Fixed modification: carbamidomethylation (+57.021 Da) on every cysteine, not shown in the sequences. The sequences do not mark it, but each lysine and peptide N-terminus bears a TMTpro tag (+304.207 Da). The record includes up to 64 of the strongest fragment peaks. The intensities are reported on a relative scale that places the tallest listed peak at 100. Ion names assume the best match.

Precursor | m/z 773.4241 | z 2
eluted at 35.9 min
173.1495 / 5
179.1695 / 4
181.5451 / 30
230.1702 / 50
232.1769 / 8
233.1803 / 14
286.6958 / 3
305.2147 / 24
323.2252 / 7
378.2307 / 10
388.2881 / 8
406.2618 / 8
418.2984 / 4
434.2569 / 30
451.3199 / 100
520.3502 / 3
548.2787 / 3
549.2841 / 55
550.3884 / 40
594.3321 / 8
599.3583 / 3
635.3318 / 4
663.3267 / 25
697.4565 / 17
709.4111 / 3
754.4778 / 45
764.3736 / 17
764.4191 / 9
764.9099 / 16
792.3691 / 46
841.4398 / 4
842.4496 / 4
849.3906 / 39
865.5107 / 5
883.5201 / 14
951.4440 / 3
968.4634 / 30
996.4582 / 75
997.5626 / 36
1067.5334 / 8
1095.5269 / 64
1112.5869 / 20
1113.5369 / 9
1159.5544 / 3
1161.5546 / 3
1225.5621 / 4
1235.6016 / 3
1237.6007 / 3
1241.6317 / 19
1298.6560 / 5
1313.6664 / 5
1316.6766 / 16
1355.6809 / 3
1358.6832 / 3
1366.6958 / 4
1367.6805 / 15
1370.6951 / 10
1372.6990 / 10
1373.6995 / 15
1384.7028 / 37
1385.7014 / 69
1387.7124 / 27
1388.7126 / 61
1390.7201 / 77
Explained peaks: 451.3199 [y1 +K], 550.3884 [y2 +V], 697.4565 [y3 +F], 754.4778 [y4 +G], 883.5201 [y5 +E], 997.5626 [y6 +N], 1112.5869 [y7 +D], 434.2569 [b1 +E], 549.2841 [b2 +D], 663.3267 [b3 +N], 792.3691 [b4 +E], 849.3906 [b5 +G], 996.4582 [b6 +F], 1095.5269 [b7 +V], 865.5107 [y5-H2O], 406.2618 [a1], 635.3318 [a3], 764.3736 [a4], 968.4634 [a6], 1067.5334 [a7], 764.4191 [precursor-H2O++], 764.9099 [precursor-NH3++], 305.2147 [intact tag]
Shortlist:
1. EDNEGFVK (99%)
Modifications: only the fixed ones; Chemical formula: C56[13C]14H110N12[15N]4O22; Calculated monoisotopic mass: 1544.8332 Da; Share of listed intensity explained: 56%; Organism: Mus musculus

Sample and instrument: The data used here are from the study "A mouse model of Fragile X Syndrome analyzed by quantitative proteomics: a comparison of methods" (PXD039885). Source organism: Mus musculus. Conditions of this sample: material: cerebellum; tmt mix: wild type and Fmr1 knockout. Digestion of the proteins employed trypsin. Fragmentation: HCD; instrument: Orbitrap Eclipse.